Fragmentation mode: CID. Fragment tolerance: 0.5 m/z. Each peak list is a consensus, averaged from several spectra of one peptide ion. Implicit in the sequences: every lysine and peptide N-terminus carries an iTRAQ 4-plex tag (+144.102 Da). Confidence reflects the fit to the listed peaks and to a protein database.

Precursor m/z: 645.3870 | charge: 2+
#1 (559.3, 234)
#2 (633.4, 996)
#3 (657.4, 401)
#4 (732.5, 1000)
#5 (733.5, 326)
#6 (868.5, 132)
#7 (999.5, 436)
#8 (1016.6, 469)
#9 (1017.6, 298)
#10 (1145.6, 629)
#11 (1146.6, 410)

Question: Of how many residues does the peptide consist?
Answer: It has 9 residues.

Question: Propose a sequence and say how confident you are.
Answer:
#1 EGNIVTQIK: 0.99

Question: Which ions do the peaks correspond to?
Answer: y4 = 633.4, b5 = 657.4, y5 = 732.5, y5 isotope = 733.5, b7-H2O = 868.5, b8 = 999.5, y8 = 1016.6, y8 isotope = 1017.6

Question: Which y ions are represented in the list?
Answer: y4, y5 and y8.

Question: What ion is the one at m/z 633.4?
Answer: mz=633.4; ion=y4; description=the last 4 residues (TQIK), charge 1+

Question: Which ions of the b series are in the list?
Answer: b5 and b8.

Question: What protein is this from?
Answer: Large ribosomal subunit protein uL3c (RPL3A, Q9SKX4), residues 85 to 93.